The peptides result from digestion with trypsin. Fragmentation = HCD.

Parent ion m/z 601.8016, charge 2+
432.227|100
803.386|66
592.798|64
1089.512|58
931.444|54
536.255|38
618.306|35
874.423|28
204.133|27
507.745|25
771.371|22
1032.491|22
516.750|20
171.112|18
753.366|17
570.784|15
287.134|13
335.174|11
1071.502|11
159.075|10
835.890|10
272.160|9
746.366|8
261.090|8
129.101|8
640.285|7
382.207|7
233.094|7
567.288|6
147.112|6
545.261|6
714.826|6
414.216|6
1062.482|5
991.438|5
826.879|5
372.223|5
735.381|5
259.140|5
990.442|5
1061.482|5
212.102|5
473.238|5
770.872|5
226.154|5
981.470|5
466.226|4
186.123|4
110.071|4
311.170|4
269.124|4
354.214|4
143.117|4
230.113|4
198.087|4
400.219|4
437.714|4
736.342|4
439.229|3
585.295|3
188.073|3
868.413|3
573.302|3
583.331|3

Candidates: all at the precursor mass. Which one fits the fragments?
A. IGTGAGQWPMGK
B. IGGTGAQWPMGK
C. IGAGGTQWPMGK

Answer: A
Matched fragment ions of the b and y series: 20 for A, 15 for B and 13 for C.

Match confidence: very strong, 99%
Ion assignments:
y1+: 147.112
y2+: 204.133
y3+: 335.174
y4+: 432.227
y5+: 618.306
y6+: 746.366
y7+: 803.386
y8+: 874.423
y8++: 437.714
y9+: 931.444
y9++: 466.226
y10+: 1032.491
y10++: 516.750
y11+: 1089.512
y11++: 545.261
b2+: 171.112
b3+: 272.160
b5+: 400.219
b7+: 585.295
b8+: 771.371
y1-H2O+: 129.101
y2-H2O+: 186.123
y4-H2O+: 414.216
y10-H2O++: 507.745
y11-H2O+: 1071.502
y11-H2O++: 536.255
b4-H2O+: 311.170
b5-H2O+: 382.207
b6-H2O+: 439.229
b7-H2O+: 567.288
b8-H2O+: 753.366
a2+: 143.117
a5+: 372.223
parent-H2O++: 592.798
GT internal: 159.075
TGA-H2O internal: 212.102
TGA internal: 230.113
GTGA internal: 287.134